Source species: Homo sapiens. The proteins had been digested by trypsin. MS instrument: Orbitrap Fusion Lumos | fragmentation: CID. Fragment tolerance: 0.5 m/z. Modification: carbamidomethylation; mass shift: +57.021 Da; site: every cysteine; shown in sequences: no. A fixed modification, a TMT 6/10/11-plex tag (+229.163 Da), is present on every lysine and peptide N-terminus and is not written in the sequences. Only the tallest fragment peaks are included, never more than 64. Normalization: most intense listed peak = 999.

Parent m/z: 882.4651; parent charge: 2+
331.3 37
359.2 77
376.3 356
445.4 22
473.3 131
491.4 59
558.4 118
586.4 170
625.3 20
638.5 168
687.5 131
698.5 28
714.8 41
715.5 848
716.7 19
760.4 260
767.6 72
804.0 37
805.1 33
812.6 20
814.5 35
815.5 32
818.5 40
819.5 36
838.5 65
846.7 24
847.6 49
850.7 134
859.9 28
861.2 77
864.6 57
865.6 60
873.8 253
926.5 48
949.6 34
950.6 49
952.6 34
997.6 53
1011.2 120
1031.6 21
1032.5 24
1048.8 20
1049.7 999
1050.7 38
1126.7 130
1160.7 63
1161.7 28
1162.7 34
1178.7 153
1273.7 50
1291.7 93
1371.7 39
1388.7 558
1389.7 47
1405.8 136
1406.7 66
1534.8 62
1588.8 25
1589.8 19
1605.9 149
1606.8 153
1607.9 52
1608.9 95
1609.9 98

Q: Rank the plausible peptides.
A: ENLEPNAEFDK (99%)

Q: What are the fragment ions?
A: 1049.7: y7 | 715.5: b4 | 1388.7: b10 | 376.3: y1 | 873.8: p-H2O^2+ | 586.4: b3 | 638.5: y3 | 1178.7: y8 | 1405.8: y10 | 687.5: a4 | 473.3: b2 | 1126.7: b8 | 558.4: a3 | 1291.7: y9 | 359.2: b1 | 767.6: y4 | 1406.7: y10 iso1 | 838.5: y5 | 1160.7: y8-H2O | 491.4: y2 | 997.6: b7 | 926.5: b6 | 1389.7: b10 iso1 | 1371.7: b10-NH3 | 1050.7: y7 iso1 | 331.3: a1 | 952.6: y6 | 698.5: b4-NH3 | 1032.5: y7-NH3 | 445.4: a2 | 1031.6: y7-H2O | 812.6: b5 | 716.7: b4 iso1

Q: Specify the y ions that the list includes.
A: y1, y2, y3, y4, y5, y6, y7, y8, y9 and y10.

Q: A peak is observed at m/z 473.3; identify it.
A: The annotation at m/z 473.3 is b2, which stands for the first 2 residues (EN), charge 1+.

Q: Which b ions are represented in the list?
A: b1, b2, b3, b4, b5, b6, b7, b8 and b10.